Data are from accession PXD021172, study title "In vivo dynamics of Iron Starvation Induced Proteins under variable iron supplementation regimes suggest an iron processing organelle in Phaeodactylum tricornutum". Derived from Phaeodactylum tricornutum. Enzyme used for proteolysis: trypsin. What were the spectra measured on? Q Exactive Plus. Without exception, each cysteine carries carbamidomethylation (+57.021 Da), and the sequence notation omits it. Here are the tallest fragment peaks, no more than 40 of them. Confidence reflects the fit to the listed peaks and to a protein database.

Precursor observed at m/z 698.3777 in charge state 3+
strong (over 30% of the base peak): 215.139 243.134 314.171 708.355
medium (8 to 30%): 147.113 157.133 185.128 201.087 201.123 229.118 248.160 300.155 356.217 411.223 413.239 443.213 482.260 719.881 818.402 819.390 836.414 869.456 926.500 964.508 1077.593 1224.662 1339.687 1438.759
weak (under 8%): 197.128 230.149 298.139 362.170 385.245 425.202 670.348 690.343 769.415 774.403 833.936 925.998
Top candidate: LELAEVVDFLKQPEAYTK - almost certain, 99%
Modifications: none | Molecular formula: C97H153N21O30 | Theoretical neutral mass: 2092.1092 Da | Precursor error: +1.0 ppm | Cleavages seen: 15 of 17 | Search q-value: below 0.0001 | Source protein: AAA+ ATPase domain-containing protein (PHATRDRAFT_17504, B7FPI1) | Protein positions: 205-222 | Organism: Phaeodactylum tricornutum | Observed mass: 2092.111 Da | Order taken from the database: L1-E2, P13-E14
Peak identities:
y1: 147.113
internal LA-CO: 157.133
internal LA: 185.128
internal AE: 201.087
internal EV-CO: 201.123
a2: 215.139
internal EV: 229.118
y2-H2O: 230.149
b2: 243.134
y2: 248.160
internal PEA: 298.139
internal AEV: 300.155
internal ELA: 314.171
b3: 356.217
internal VDF: 362.170
y3: 411.223
internal LAEV: 413.239
internal ELAE: 443.213
y4: 482.260
y11^2: 670.348
y6-H2O: 690.343
y6: 708.355
y12^2: 719.881
y13^2: 769.415
y7-H2O: 818.402
y7-NH3: 819.390
y14^2: 833.936
y7: 836.414
b8: 869.456
y16^2: 925.998
y16^2 13C: 926.500
y8: 964.508
y9: 1077.593
y10: 1224.662
y11: 1339.687
y12: 1438.759